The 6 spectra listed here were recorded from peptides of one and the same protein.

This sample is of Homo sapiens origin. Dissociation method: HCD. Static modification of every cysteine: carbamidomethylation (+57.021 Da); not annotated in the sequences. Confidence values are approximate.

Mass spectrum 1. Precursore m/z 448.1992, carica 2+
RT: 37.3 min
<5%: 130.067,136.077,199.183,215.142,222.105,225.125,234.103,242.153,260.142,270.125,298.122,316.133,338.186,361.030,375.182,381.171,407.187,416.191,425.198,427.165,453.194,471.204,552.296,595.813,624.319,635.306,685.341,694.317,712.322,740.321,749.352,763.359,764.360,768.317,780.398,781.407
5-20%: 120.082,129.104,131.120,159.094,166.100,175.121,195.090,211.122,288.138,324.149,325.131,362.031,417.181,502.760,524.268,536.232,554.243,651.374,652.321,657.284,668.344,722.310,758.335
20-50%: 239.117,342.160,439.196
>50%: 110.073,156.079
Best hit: HTWEWH
Confidence: very strong, 98%
Explained peaks: {"110.073": "H immonium", "156.079": "y1", "342.160": "y2", "239.117": "b2", "439.196": "p-H2O++", "417.181": "int TWE", "536.232": "b4-H2O", "159.094": "W immonium", "758.335": "y5", "324.149": "y2-H2O", "288.138": "int TW", "554.243": "b4", "657.284": "y4", "722.310": "b5-H2O", "211.122": "a2", "316.133": "int WE", "471.204": "y3", "740.321": "b5", "425.198": "b3", "407.187": "b3-H2O", "298.122": "int WE-H2O", "453.194": "y3-H2O", "260.142": "int TW-CO", "270.125": "int TW-H2O"}

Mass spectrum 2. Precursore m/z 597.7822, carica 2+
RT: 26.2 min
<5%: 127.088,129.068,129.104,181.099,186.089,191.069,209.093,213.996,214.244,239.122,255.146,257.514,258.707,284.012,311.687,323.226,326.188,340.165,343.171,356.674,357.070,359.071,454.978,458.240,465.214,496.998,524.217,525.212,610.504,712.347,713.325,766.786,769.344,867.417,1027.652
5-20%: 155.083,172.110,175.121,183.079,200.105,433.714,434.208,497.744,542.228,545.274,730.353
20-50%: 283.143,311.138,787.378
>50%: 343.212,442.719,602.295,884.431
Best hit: [-17.0265]-QAQPGQGSDPAR
Confidence: very strong, 99%
Explained peaks: {"442.719": "y9++", "884.431": "y9", "343.212": "y3", "602.295": "y6", "283.143": "a3", "311.138": "b3", "787.378": "y8", "434.208": "y9-NH3++", "542.228": "int PGQGSD", "730.353": "y7", "155.083": "a2", "183.079": "b2", "172.110": "int AQ-CO", "200.105": "int AQ", "497.744": "y10-H2O++", "433.714": "y9-H2O++", "545.274": "y5", "175.121": "y1", "713.325": "y7-NH3", "458.240": "y4", "465.214": "b5", "326.188": "y3-NH3", "340.165": "int PGQG", "712.347": "y7-H2O", "186.089": "int GQ", "356.674": "y7-H2O++"}

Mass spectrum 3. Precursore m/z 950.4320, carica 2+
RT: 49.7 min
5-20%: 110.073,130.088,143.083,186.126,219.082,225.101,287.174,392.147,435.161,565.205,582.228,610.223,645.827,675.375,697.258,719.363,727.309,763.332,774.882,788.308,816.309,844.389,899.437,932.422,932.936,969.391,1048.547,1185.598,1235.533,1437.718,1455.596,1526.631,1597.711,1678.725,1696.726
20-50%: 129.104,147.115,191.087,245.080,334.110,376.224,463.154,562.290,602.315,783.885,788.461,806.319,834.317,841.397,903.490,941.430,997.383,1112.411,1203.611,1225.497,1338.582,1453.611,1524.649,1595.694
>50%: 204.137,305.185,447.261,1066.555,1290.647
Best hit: SMDEFSHYDLLDAATGK
Confidence: very strong, 99%
Explained peaks: {"305.185": "y3", "447.261": "y5", "204.137": "y2", "1066.555": "y10", "1290.647": "y12", "1453.611": "b12", "1203.611": "y11", "903.490": "y9", "1225.497": "b10", "941.430": "p-H2O++", "376.224": "y4", "562.290": "y6", "1112.411": "b9", "1595.694": "b14", "129.104": "y1-H2O", "834.317": "b7", "1524.649": "b13", "334.110": "b3", "997.383": "b8", "602.315": "y11++", "463.154": "b4", "841.397": "y15++", "147.115": "y1", "788.461": "y8", "1338.582": "b11", "245.080": "int DE", "806.319": "a7", "191.087": "a2", "783.885": "y14++", "675.375": "y7", "719.363": "y13++", "1437.718": "y13", "816.309": "b7-H2O", "219.082": "b2", "645.827": "y12++", "727.309": "b12++", "186.126": "y2-H2O", "143.083": "int AA", "774.882": "y14-H2O++", "130.088": "y1-NH3", "110.073": "H immonium", "392.147": "int DEF", "225.101": "int SH", "1696.726": "b15", "435.161": "a4", "1048.547": "y10-H2O", "969.391": "a8", "1185.598": "y11-H2O", "697.258": "b6", "610.223": "b5", "287.174": "y3-H2O", "1678.725": "b15-H2O", "582.228": "a5"}

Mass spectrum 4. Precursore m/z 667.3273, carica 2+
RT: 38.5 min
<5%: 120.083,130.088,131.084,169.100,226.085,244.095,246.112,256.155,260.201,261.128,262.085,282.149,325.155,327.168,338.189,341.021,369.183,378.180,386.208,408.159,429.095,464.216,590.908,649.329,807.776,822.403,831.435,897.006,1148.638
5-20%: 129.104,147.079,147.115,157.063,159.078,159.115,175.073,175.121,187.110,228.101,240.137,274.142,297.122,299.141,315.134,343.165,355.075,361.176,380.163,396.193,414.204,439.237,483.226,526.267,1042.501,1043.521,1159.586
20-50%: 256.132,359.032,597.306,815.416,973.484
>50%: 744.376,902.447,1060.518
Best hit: SSVSASAFASTYR
Confidence: very strong, 99%
Explained peaks: {"902.447": "y8", "1060.518": "y10", "744.376": "y6", "973.484": "y9", "815.416": "y7", "597.306": "y5", "256.132": "b3-H2O", "526.267": "y4", "175.073": "b2", "274.142": "b3", "1042.501": "y10-H2O", "343.165": "b4-H2O", "187.110": "int SV", "147.079": "a2", "1159.586": "y11", "175.121": "y1", "361.176": "b4", "414.204": "b5-H2O", "439.237": "y3", "159.115": "int SV-CO", "228.101": "int SAS-H2O", "157.063": "b2-H2O", "159.078": "int SA", "120.083": "F immonium", "338.189": "y2", "246.112": "int SAS", "169.100": "int SV-H2O", "131.084": "int SA-CO"}

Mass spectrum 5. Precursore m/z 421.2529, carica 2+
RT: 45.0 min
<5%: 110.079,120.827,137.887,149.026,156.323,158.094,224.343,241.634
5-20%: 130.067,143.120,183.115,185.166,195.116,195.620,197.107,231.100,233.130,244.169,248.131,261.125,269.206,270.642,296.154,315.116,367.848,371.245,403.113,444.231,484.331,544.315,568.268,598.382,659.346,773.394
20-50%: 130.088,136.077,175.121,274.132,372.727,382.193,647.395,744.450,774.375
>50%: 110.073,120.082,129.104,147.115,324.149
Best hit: PPYLPVR
Confidence: very strong, 99%
Explained peaks: {"744.450": "y6", "372.727": "y6++", "136.077": "Y immonium", "647.395": "y5", "175.121": "y1", "371.245": "y3", "484.331": "y4", "195.116": "b2", "158.094": "y1-NH3"}

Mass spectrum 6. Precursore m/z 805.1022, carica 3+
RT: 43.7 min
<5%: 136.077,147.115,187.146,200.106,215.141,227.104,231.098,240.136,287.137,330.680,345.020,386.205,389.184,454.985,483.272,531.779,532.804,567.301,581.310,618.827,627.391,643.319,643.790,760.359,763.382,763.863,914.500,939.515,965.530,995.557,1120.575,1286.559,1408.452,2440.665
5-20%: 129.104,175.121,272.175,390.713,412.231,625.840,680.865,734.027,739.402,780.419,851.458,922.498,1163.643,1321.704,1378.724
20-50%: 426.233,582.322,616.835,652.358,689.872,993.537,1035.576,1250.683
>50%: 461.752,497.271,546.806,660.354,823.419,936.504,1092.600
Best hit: RPAGGGVGAGAAAVASAGVIYPYQPR
Confidence: very strong, 99%
Explained peaks: {"1092.600": "b14", "497.271": "b13++", "823.419": "y6", "461.752": "b12++", "936.504": "y7", "660.354": "y5", "546.806": "b14++", "993.537": "b13", "689.872": "b18++", "426.233": "b11++", "582.322": "b15++", "1250.683": "b16", "616.835": "b16-H2O++", "652.358": "b8", "1035.576": "y8", "1321.704": "b17", "1163.643": "b15", "272.175": "y2", "625.840": "b16++", "922.498": "b12", "851.458": "b11", "390.713": "b10++", "739.402": "b19++", "780.419": "b10", "1378.724": "b18", "680.865": "b18-H2O++", "175.121": "y1", "136.077": "Y immonium", "643.319": "y5-NH3", "389.184": "int PYQ", "287.137": "int ASAG", "200.106": "int AGA", "330.680": "y5++"}

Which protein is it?
Lysyl oxidase homolog 1 (LOXL1, Q08397).

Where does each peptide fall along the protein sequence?
QAQPGQGSDPAR (27-38), SSVSASAFASTYR (156-168), RPAGGGVGAGAAAVASAGVIYPYQPR (206-231), PPYLPVR (329-335), HTWEWH (441-446), SMDEFSHYDLLDAATGK (454-470).

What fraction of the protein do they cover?
Out of 574 residues, 81; that is 14%.